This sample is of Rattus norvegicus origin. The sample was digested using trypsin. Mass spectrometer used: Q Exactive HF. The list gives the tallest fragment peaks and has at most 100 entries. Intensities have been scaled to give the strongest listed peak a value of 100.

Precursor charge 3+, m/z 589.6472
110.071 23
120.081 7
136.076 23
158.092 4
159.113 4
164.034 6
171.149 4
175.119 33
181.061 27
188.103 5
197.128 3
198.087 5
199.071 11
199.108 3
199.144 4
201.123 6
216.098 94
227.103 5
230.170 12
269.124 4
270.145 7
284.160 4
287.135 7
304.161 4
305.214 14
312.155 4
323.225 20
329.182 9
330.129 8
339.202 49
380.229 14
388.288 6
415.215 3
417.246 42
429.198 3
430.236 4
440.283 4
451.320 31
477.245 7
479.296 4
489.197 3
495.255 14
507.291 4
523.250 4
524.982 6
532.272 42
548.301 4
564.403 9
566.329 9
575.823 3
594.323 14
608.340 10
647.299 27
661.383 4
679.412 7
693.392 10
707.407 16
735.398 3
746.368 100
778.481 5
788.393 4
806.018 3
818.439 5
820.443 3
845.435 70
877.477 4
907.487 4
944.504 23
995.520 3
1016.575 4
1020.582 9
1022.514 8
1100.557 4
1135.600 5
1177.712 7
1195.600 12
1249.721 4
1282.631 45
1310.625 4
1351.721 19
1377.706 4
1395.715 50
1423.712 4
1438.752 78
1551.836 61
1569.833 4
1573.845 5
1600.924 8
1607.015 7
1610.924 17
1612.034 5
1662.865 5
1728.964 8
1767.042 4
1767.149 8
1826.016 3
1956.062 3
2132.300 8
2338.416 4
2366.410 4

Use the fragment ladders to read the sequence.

The precursor ion (m/z 589.6472, charge 3+) has a neutral mass of 1765.920 Da.

Reading from the C-terminal end, the y series starts at water plus a proton (19.018):
y1 175.119: +156.101 = R
y2 304.161: +129.042 = E
y3 417.246: +113.085 = L/I
y4 532.272: +115.026 = D
y5 647.299: +115.027 = D
y6 746.368: +99.069 = V
y7 845.435: +99.067 = V
y8 944.504: +99.069 = V
Remainder from the last y ion to MH+: 822.42 = an open gap

That gives [822.42 Da]VVVDDLER; these steps do not settle the rest. L stands for leucine or isoleucine, which have the same mass.

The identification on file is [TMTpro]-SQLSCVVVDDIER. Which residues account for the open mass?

The gap of 822.42 is [TMTpro]-SQLSC, calculated 822.423.
Whole peptide: calculated 1765.920 Da, measured 1765.920.

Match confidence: near certain
Peaks accounted for: {"158.09": "y1-17", "175.12": "y1", "287.14": "y2-17", "304.16": "y2", "305.21": "tag ion", "329.18": "internal-QLS", "330.13": "internal-VDD", "417.25": "y3", "429.20": "internal-VVDD", "532.27": "y4", "647.30": "y5", "746.37": "y6", "845.44": "y7", "944.50": "y8"}